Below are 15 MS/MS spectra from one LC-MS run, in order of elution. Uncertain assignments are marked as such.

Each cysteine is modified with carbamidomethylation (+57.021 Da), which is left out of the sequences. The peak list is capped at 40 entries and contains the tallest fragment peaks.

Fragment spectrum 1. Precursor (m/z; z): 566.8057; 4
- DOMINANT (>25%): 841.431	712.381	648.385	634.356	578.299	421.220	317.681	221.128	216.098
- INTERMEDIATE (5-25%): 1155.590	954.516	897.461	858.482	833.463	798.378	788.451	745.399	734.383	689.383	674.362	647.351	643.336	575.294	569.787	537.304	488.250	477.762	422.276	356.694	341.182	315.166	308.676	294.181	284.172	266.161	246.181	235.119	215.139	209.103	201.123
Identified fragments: b2 = 216.098, y2-H2O = 266.161, y2 = 284.172, b3 = 315.166, y6++ = 356.694, b11-NH3++ = 569.787, b11++ = 578.299, y6-CH4SO = 648.385, y6 = 712.381, y8-CH4SO = 833.463, y8 = 897.461, b11 = 1155.590
Best hit: TNVPHIHAIGDIVGQPM(ox)LAHK 0.90
Modifications: oxidation on M17 | Chemical formula: C100H162N30O28S | Mass error: +1.8 ppm | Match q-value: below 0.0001 | Protein's organism: Aliivibrio salmonicida | Order taken from the database: T1-N2, P4-D11, I12-V13, G14-Q15, P16-A19, H20-K21

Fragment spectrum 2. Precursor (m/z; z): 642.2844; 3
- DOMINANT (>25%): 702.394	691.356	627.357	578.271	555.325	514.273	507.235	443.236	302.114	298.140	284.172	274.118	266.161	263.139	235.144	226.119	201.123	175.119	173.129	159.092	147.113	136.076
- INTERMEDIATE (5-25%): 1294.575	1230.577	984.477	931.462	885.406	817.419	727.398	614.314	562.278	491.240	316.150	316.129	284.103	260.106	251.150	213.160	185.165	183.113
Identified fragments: y1 = 147.113, immonium W = 159.092, a2 = 173.129, b2-H2O = 183.113, b2 = 201.123, y2-H2O = 266.161, y2 = 284.172, b3-H2O = 298.140, b3 = 316.150, y5 = 555.325, y6 = 702.394, y7 = 817.419, y8 = 931.462, y11-CH4SO = 1230.577, y11 = 1294.575
Best hit: LSDWETDM(ox)NDFGTLHK 0.99
Modifications: oxidation on M8 | Chemical formula: C83H121N21O30S | Mass error: +0.2 ppm | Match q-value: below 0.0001 | Protein's organism: Aliivibrio salmonicida | Order taken from the database: L1-S2, W4-E5, T6-M8, G12-L14

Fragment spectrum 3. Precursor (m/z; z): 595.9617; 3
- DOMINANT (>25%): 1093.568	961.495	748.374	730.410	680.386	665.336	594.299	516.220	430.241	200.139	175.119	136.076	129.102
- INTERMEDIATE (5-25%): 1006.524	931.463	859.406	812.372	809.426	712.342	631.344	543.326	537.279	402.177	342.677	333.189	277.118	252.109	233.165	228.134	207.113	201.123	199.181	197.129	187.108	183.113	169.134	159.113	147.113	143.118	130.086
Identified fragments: y1 = 175.119, y4-NH3++ = 207.113, internal-GLG = 228.134, y3 = 333.189, y4 = 430.241, y5 = 543.326, y6 = 680.386, y7 = 809.426
Best hit: AGLGM(ox)M(ox)DGVLEHIPSAR 0.90
Modifications: oxidation on M5 and oxidation on M6 | Chemical formula: C74H124N22O25S2 | Mass error: +4.7 ppm | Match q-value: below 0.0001 | Protein's organism: Aliivibrio salmonicida | Order taken from the database: A1-L10, S15-A16

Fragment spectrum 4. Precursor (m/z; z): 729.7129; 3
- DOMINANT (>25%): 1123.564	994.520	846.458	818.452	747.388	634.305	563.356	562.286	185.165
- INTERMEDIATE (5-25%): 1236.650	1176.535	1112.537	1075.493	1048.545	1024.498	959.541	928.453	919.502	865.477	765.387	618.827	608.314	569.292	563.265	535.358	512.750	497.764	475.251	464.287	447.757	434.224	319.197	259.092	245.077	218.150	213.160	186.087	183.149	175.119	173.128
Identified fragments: none made
Best hit: unidentified

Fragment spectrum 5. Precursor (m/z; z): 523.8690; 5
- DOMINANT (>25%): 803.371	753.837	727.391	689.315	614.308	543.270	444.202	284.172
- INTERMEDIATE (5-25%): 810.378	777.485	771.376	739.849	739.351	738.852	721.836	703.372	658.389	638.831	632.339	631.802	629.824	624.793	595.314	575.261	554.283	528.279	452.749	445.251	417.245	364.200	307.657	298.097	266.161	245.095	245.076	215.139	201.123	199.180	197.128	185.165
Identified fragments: y2-H2O = 266.161, y2 = 284.172, y5++ = 307.657, y6++ = 364.200, y3 = 444.202, y4 = 543.270, internal-PVELD = 554.283, y5 = 614.308, y6 = 727.391
Best hit: AVVPM(ox)HTFGHPVELDELIAVCHK 0.60

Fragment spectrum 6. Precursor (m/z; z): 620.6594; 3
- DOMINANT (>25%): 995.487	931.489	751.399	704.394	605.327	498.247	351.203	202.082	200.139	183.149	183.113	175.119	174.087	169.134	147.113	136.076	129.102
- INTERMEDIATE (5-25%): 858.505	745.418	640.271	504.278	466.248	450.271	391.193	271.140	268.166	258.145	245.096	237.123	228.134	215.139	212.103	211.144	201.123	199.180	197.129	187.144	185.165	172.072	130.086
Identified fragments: y1-H2O = 129.102, y1-NH3 = 130.086, immonium Y = 136.076, y1 = 147.113, a2 = 174.087, b2 = 202.082, y2-H2O = 258.145, internal-PIG = 268.166, a3 = 271.140, y8-CH4SO++ = 466.248, y8++ = 498.247, y6 = 751.399, y8-CH4SO = 931.489, y8 = 995.487
Best hit: NSPVPIGTVPM(ox)YQALEK 0.90
Modifications: oxidation on M11 | Chemical formula: C83H134N20O26S | Mass error: +3.5 ppm | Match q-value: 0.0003 | Protein's organism: Aliivibrio salmonicida | Order taken from the database: N1-S2, P3-V9, P10-M11, Y12-E16

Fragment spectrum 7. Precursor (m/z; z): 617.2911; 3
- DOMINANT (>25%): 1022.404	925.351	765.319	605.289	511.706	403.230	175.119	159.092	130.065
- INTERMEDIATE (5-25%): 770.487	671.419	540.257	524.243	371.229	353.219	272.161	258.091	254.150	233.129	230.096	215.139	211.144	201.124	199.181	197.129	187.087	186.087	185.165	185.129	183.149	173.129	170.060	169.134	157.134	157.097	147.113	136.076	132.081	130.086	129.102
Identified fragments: a2 = 129.102, b2 = 157.097, immonium W = 159.092, internal-TV-CO = 173.129, y1 = 175.119, internal-LT-H2O = 197.129, internal-TV = 201.124, internal-LT = 215.139, internal-PC-CO = 230.096, internal-GLT-H2O = 254.150, internal-PC = 258.091, internal-GLT = 272.161, b4-H2O = 353.219, b4 = 371.229, y3 = 403.230, y8++ = 511.706, y5 = 605.289, y6 = 765.319, y7 = 925.351, y8 = 1022.404
Best hit: VGLTVATWPCCSDLDR 0.99
Modifications: only the fixed ones | Chemical formula: C78H124N22O26S2 | Mass error: +0.9 ppm | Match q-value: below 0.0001 | Protein's organism: Aliivibrio salmonicida | Order taken from the database: V1-G2, L3-T4, V5-W8, S12-D13, L14-D15

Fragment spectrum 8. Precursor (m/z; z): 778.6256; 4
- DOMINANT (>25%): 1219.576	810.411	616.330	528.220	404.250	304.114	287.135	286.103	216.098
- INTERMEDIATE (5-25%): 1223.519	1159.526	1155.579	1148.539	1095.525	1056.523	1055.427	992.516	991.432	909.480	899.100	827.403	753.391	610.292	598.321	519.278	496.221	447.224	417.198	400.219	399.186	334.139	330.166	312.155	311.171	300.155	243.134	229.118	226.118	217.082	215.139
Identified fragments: y20++ = 1148.539
Best hit: (pyro)-QNYKWISNVSFGDLDM(ox)NLSYIYTGKR 0.50; alternatively SSELSQALCDNKIDAFIYM(ox)VGHPNGSIK with an M+1 precursor 0.15

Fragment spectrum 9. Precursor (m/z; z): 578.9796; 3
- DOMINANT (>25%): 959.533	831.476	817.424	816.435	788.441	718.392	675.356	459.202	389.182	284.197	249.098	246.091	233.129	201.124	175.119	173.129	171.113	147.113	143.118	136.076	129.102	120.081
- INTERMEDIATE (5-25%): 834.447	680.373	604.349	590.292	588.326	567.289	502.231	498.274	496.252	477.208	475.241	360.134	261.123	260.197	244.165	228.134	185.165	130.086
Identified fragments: y1-H2O = 129.102, y1-NH3 = 130.086, immonium Y = 136.076, a2 = 143.118, y1 = 147.113, b2 = 171.113, y2 = 260.197, b3 = 284.197, internal-NMN = 360.134, internal-PYQ = 389.182, internal-NMNV = 459.202, b5-H2O = 498.274, y5 = 604.349, y6 = 718.392, y7 = 831.476, y8 = 959.533
Best hit: VALMTPYQINMNVIK 0.99
Modifications: none | Chemical formula: C78H131N19O21S2 | Mass error: -2.2 ppm | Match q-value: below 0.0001 | Protein's organism: Aliivibrio salmonicida | Order taken from the database: V1-A2, M4-Y7, M11-V13
Apparently also in the isolation window: QHLDLLNILSLYHR (3+, m/z 578.99): y1 = 175.119, y3 = 475.241, y4 = 588.326, y5 = 675.356, y6 = 788.441, b7 = 834.447

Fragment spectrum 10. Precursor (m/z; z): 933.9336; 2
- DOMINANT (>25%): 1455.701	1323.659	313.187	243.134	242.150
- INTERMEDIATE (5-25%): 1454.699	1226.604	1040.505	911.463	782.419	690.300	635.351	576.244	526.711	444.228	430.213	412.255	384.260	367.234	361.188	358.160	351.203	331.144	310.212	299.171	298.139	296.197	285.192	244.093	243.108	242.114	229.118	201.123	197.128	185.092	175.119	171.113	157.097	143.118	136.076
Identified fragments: immonium Y = 136.076, a2 = 157.097, b2 = 185.092, b3 = 242.114, y2-NH3 = 243.134, y3-NH3 = 358.160, b9++ = 526.711, b10++ = 576.244, b12++ = 690.300
Best hit: SPGFYTM(ox)HDVLDLDQI 0.90
Modifications: oxidation on M7 | Chemical formula: C83H123N19O28S | Mass error: +1.1 ppm | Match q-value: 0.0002 | Protein's organism: Aliivibrio salmonicida | Order taken from the database: S1-P2, F4-D9, L11-D12, L13-I16
Apparently also in the isolation window: GIAAVMPSVEEFPYTVR (2+, m/z 933.48): b2 = 171.113, y1 = 175.119, b3 = 242.150, b4 = 313.187, b5 = 412.255, y5 = 635.351, y6 = 782.419, y7 = 911.463, y8 = 1040.505, y10 = 1226.604, y11 = 1323.659, y12 = 1454.699

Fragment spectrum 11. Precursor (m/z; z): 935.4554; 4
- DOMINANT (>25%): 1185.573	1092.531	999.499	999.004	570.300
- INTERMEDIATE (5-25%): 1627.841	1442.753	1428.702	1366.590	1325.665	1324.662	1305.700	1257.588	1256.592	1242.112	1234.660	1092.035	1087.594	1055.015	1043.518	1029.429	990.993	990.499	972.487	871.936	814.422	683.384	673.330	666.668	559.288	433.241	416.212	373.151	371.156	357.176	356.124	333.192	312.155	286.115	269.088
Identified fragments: none made
Best hit: unknown

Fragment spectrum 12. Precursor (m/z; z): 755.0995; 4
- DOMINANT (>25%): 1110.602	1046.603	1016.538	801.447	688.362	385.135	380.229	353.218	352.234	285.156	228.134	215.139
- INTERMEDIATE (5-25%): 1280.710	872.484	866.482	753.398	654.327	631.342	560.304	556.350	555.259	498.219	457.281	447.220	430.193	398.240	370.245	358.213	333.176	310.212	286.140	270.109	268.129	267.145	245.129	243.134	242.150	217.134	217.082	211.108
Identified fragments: none made
Best hit: no confident match
A peptide near this m/z would explain some peaks: QVGIPFIVVFM(ox)NK (2+, m/z 754.42): b2 = 228.134, b3 = 285.156, b4 = 398.240, y4 = 555.259, y5 = 654.327, y6 = 753.398, y7 = 866.482, y9 = 1110.602, y11 = 1280.710

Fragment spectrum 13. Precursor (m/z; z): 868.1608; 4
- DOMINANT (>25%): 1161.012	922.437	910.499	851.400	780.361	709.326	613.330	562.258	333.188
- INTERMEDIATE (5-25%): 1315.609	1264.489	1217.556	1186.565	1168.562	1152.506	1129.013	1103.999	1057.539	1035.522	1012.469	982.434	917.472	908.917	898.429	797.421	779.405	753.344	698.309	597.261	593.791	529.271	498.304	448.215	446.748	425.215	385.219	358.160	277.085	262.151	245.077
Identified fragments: none made
Best hit: no reliable match

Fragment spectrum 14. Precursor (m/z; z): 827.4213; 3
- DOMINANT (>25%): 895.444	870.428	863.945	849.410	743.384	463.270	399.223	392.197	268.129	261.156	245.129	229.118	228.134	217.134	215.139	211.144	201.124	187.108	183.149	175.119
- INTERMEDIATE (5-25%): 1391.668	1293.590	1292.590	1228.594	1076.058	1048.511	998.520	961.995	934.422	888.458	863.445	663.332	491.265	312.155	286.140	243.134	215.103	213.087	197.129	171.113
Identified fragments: y1 = 175.119, b2 = 201.124, y4-NH3++ = 245.129, internal-PST-H2O = 268.129, internal-PST = 286.140, internal-PFF = 392.197, internal-PSTI = 399.223, internal-PFFV = 491.265, y16-CH4SO++ = 863.445, y16-CH4SO++ isotope = 863.945, y8-CH4SO = 870.428, y16++ = 895.444, y8 = 934.422, y11-CH4SO = 1228.594, y11 = 1292.590, y11 isotope = 1293.590, y12 = 1391.668
Best hit: ISPFFVPSTIVNMISGHM(ox)SIMR 0.60; alternatively ISPFFVPSTIVNMISGHMSIM(ox)R 0.30
Protein's organism: Aliivibrio salmonicida

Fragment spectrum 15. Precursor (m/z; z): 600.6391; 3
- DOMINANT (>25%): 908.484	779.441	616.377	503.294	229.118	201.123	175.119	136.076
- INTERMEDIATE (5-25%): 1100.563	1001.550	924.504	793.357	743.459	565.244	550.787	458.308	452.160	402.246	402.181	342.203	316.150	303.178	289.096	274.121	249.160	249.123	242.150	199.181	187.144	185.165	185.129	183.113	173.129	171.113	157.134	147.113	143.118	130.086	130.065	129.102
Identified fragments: immonium Y = 136.076, y1 = 175.119, a2 = 201.123, b2 = 229.118, internal-LC = 274.121, internal-CQ = 289.096, b3 = 342.203, internal-LCQ = 402.181, y3 = 402.246, internal-CQY = 452.160, y4 = 503.294, internal-LCQY = 565.244, y5 = 616.377, y6 = 779.441, b6 = 793.357, y7 = 908.484
Best hit: DILCQYVEYITNLR 0.99
Modifications: only the fixed ones | Chemical formula: C80H126N20O25S | Mass error: +1.7 ppm | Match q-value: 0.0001 | Protein's organism: Aliivibrio salmonicida | Order taken from the database: D1-I2, C4-Y6, N12-L13

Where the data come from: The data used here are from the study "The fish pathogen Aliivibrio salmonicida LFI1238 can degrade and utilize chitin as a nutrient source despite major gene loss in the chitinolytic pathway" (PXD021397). Organism(s): Aliivibrio salmonicida LFI1238. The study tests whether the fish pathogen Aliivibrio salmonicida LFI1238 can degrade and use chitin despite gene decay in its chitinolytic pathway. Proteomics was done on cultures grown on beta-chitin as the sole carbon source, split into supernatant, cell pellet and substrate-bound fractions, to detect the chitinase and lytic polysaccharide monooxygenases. Experimental condition: strain: LFI1238; medium: minimal medium with 1% beta-chitin as sole carbon source; time: mid-exponential phase. Digestion of the proteins employed trypsin. Instrument used: Q Exactive. Fragmentation used: HCD.